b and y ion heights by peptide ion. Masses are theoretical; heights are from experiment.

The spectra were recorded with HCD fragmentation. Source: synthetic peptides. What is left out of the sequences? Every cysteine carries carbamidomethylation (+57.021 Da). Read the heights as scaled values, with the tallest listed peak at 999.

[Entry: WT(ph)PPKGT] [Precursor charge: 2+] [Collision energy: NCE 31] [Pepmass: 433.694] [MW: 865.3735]
#m/z, norm. int., Ion
120.0655, 70, y1
177.0870, 70, y2
250.1474, 30, y5^2+
305.1819, 50, y3
368.1006, 100, b2
402.2347, 240, y4
499.2875, 999, y5
680.3015, 10, y6
//

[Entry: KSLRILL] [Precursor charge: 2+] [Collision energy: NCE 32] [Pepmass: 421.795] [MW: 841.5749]
#m/z, norm. int., Ion
132.1019, 50, y1
216.1343, 10, b2
245.1860, 30, y2
299.7054, 20, b5^2+
356.2474, 30, b6^2+
485.3195, 30, b4
514.3712, 40, y4
598.4035, 30, b5
627.4552, 190, y5
711.4875, 30, b6
714.4872, 999, y6
//

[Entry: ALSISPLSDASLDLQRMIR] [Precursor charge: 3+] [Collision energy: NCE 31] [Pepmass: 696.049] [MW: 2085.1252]
#m/z, norm. int., Ion
175.1190, 90, y1
185.1284, 210, b2
272.1605, 170, b3
408.7473, 30, y6^2+
472.2766, 30, b5
601.8373, 220, y10^2+
659.3508, 40, y11^2+
702.8668, 140, y12^2+
759.4089, 70, y13^2+
807.9352, 899, y14^2+
816.4872, 90, y6
851.4512, 999, y15^2+
907.9933, 200, y16^2+
951.5093, 649, y17^2+
956.5140, 40, b18^2+
//

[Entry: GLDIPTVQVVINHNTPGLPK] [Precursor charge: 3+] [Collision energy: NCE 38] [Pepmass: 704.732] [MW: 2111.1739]
#m/z, norm. int., Ion
147.1128, 100, y1
171.1128, 629, b2
244.1656, 609, y2
286.1397, 999, b3
357.2496, 30, y3
414.2711, 20, y4
489.2618, 10, y9^2+
511.3239, 250, y5
595.3380, 30, y11^2+
612.3715, 70, y6
708.9016, 10, y13^2+
726.4145, 70, y7
758.4357, 30, y14^2+
857.4860, 50, y16^2+
863.4734, 80, y8
977.5163, 110, y9
1090.6003, 110, y10
1189.6688, 140, y11
1288.7372, 60, y12
1416.7958, 30, y13
//

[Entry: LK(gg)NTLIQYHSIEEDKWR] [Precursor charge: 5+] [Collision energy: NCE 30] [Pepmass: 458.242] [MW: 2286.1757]
#m/z, norm. int., Ion
175.1190, 180, y1
178.6183, 20, b2^2+
245.1503, 100, y3^2+
302.6637, 310, y4^2+
356.2292, 160, b2
361.1983, 410, y2
367.1850, 80, y5^2+
400.5316, 140, y9^3+
431.7063, 90, y6^2+
454.8861, 110, y10^3+
470.2722, 160, b3
488.2484, 60, y7^2+
489.2932, 330, y3
497.5723, 150, y11^3+
531.7643, 350, y8^2+
535.2670, 609, y12^3+
571.3198, 400, b4
572.9617, 100, y13^3+
600.2938, 999, y9^2+
604.3202, 290, y4
681.8255, 949, y10^2+
684.4039, 70, b5
733.3628, 290, y5
745.8548, 649, y11^2+
802.3968, 440, y12^2+
858.9388, 110, y13^2+
862.4053, 360, y6
975.4894, 220, y7
1062.5215, 519, y8
1199.5803, 90, y9
1362.6437, 40, y10
//

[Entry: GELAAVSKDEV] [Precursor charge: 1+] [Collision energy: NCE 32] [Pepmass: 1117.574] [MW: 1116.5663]
#m/z, norm. int., Ion
187.0713, 220, b2
300.1554, 889, b3
362.1558, 50, y3
371.1925, 699, b4
442.2296, 979, b5
490.2508, 619, y4
541.2980, 290, b6
577.2828, 999, y5
628.3301, 110, b7
676.3512, 290, y6
747.3883, 190, y7
818.4254, 60, y8
871.4520, 400, b9
931.5095, 70, y9
1000.4946, 270, b10
//

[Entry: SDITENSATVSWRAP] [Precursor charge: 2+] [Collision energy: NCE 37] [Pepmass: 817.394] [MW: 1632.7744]
#m/z, norm. int., Ion
116.0706, 230, y1
187.1077, 160, y2
203.0663, 290, b2
316.1503, 170, b3
343.2088, 310, y3
417.1980, 190, b4
529.2881, 360, y4
616.3202, 999, y5
715.3886, 549, y6
816.4363, 589, y7
887.4734, 500, y8
974.5054, 589, y9
1088.5483, 819, y10
1217.5909, 370, y11
1318.6385, 370, y12
//

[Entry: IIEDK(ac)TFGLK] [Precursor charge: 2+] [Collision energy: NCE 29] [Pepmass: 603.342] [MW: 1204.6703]
#m/z, norm. int., Ion
147.1128, 50, y1
227.1754, 240, b2
260.1969, 20, y2
317.2183, 70, y3
356.2180, 30, b3
464.2867, 70, y4
490.2584, 20, y8^2+
546.8004, 60, y9^2+
565.3344, 70, y5
735.4399, 80, y6
850.4669, 240, y7
979.5095, 999, y8
1092.5935, 170, y9
//

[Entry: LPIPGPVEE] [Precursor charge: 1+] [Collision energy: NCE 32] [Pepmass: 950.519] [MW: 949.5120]
#m/z, norm. int., Ion
211.1441, 60, b2
277.1030, 20, y2
324.2282, 20, b3
421.2809, 10, b4
473.2242, 140, y4
478.3024, 20, b5
530.2457, 50, y5
627.2985, 999, y6
740.3825, 50, y7
837.4352, 10, y8
//

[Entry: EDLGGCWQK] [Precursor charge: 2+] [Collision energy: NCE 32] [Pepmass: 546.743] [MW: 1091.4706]
#m/z, norm. int., Ion
147.1128, 170, y1
245.0768, 310, b2
275.1714, 90, y2
311.1443, 20, y4^2+
368.1658, 10, y6^2+
424.7078, 50, y7^2+
461.2507, 140, y3
621.2814, 90, y4
678.3028, 300, y5
735.3243, 999, y6
848.4083, 230, y7
963.4353, 50, y8
//

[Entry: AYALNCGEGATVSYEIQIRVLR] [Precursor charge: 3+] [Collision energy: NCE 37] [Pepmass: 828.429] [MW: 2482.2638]
#m/z, norm. int., Ion
175.1190, 627, y1
235.1077, 999, b2
306.1448, 476, b3
449.3033, 105, y7^2+
638.8723, 116, y10^2+
688.4064, 151, y11^2+
738.9303, 290, y12^2+
774.4489, 128, y13^2+
802.9596, 534, y14^2+
867.4809, 139, y15^2+
895.9916, 325, y16^2+
976.0069, 302, y17^2+
1033.0284, 325, y18^2+
1089.5704, 209, y19^2+
1125.0890, 105, y20^2+
1276.7372, 93, y10
//

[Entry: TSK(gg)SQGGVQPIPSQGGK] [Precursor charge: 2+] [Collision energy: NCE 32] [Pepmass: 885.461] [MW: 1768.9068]
#m/z, norm. int., Ion
204.1343, 20, y2
261.1557, 80, y3
389.2143, 20, y4
431.2249, 60, b3
476.2463, 50, y5
518.2569, 30, b4
573.2991, 999, y6
646.3155, 30, b5
783.4359, 300, y8
859.4268, 70, b8
987.4854, 80, b9
1067.5844, 70, y11
1124.6058, 140, y12
1197.6222, 110, b11
1339.6964, 120, y14
//

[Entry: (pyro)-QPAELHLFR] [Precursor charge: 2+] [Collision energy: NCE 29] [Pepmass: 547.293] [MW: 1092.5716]
#m/z, norm. int., Ion
175.1190, 210, y1
209.0921, 150, b2
280.1292, 30, b3
286.6688, 110, y4^2+
322.1874, 500, y2
343.2108, 160, y5^2+
407.7321, 100, y6^2+
409.1718, 440, b4
435.2714, 589, y3
443.2507, 220, y7^2+
491.7771, 20, y8^2+
522.2559, 80, b5
572.3303, 999, y4
659.3148, 350, b6
685.4144, 460, y5
772.3988, 160, b7
814.4570, 60, y6
885.4941, 160, y7
919.4672, 80, b8
//